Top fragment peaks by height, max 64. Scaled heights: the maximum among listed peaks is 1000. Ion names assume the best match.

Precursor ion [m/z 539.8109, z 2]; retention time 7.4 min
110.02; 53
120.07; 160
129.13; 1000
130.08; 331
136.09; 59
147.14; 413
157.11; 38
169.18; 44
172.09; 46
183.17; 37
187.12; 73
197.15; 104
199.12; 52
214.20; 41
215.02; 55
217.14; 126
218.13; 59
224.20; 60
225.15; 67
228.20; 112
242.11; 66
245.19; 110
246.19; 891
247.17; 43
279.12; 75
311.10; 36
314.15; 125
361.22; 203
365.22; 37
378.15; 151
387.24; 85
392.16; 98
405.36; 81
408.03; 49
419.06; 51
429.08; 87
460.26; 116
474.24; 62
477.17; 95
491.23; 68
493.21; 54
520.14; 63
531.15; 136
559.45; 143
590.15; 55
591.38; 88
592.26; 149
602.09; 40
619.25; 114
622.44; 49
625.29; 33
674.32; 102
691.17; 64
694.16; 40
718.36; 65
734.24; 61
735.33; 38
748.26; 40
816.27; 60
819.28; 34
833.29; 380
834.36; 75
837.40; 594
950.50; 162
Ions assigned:
147.14,y1 +K
246.19,y2 +V
361.22,y3 +D
460.26,y4 +V
559.45,y5 +V
674.32,y6 +D
837.40,y7 +Y
950.50,y8 +L
242.11,b2 +KL
405.36,b3 +Y
520.14,b4 +D
619.25,b5 +V
718.36,b6 +V
833.29,b7 +D
129.13,y1-H2O
228.20,y2-H2O
224.20,b2-H2O
225.15,b2-NH3
387.24,b3-H2O
214.20,a2
591.38,a5
136.09,immonium Y
834.36,b7+i
Candidate peptides:
#1 KLYDVVDVK | 0.99
Formula: C50H83N11O15
Error: +0.2 ppm
Stretches of unproven order: none

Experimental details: Proteins were cut into peptides with trypsin. For these measurements the instrument was Orbitrap Fusion Lumos. The fragment scans are low resolution (about ±0.5 m/z).